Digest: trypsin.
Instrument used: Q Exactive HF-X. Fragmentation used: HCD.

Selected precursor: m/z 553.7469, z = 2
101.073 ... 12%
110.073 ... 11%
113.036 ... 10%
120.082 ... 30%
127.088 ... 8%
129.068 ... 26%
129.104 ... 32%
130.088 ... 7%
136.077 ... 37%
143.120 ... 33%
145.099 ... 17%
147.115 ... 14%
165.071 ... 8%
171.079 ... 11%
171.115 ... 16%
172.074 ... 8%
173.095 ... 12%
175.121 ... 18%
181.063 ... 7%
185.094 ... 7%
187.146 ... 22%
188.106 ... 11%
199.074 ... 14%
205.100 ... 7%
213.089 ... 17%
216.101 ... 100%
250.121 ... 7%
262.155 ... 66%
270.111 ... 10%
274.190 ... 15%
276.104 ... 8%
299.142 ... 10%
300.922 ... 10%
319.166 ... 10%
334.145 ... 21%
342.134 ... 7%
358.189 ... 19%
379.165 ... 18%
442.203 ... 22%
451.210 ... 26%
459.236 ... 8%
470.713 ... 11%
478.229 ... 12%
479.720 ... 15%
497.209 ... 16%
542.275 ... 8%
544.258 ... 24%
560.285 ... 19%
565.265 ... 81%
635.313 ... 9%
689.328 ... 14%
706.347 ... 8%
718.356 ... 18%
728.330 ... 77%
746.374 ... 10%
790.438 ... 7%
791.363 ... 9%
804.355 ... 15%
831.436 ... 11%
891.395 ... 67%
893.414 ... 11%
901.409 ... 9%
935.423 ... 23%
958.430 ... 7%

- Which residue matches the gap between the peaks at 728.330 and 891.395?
  Subtraction gives 163.065, which matches the residue mass of tyrosine (Y) (163.063).

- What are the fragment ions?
  136.08 -> imm(Y), 175.12 -> y1, 188.11 -> a2, 199.07 -> b2-NH3, 216.10 -> b2, 262.16 -> y2, 379.17 -> b3, 478.23 -> y4, 565.27 -> y5, 728.33 -> y6, 891.40 -> y7

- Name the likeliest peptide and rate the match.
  {"TNYYSTDSR": "99%"}

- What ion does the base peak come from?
  m/z 216.101 is identified as b2, representing the first 2 residues (TN), charge 1+.